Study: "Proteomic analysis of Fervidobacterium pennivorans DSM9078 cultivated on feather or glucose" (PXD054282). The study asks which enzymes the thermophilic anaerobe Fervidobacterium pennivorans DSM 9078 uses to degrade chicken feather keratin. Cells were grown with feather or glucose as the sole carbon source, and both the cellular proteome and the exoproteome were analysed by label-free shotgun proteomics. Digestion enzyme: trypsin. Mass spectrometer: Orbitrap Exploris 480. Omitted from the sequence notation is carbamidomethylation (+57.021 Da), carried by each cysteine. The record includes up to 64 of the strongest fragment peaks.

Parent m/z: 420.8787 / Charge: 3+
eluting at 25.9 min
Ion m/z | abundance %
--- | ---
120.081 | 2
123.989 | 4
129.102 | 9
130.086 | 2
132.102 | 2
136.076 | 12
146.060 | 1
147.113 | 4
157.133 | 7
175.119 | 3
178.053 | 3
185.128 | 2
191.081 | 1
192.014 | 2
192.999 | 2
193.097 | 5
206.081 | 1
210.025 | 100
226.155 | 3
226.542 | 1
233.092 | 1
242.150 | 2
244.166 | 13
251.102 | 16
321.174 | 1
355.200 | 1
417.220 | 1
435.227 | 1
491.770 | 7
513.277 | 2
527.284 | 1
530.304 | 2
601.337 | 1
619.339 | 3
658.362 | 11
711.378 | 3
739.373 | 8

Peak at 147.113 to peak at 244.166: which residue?
The interval measures 97.053 and matches proline (P), residue mass 97.053.

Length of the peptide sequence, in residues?
Number of residues: 11.

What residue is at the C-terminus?
Lysine, K.

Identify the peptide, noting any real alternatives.
DYLRGEGPEPK (prob. 99%)

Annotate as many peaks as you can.
251.102: a2 | 244.166: y2 | 136.076: Y immonium | 129.102: y1-H2O | 491.770: y9(2+) | 147.113: y1 | 226.155: y2-H2O | 130.086: y1-NH3 | 527.284: y5 | 435.227: y8(2+) | 355.200: y3-H2O

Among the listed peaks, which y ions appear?
y1, y2, y5, y8 and y9.

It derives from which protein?
NADPH-dependent glutamate synthase beta chain-like oxidoreductase (Ferpe_2010, H9UEW4), residues 424 to 434.

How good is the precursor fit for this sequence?
Referenced to the computed m/z of 420.8788, the error is -0.3 ppm.

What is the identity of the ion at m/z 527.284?
The identity of the m/z 527.284 peak is y5: the last 5 residues (GPEPK), charge 1+.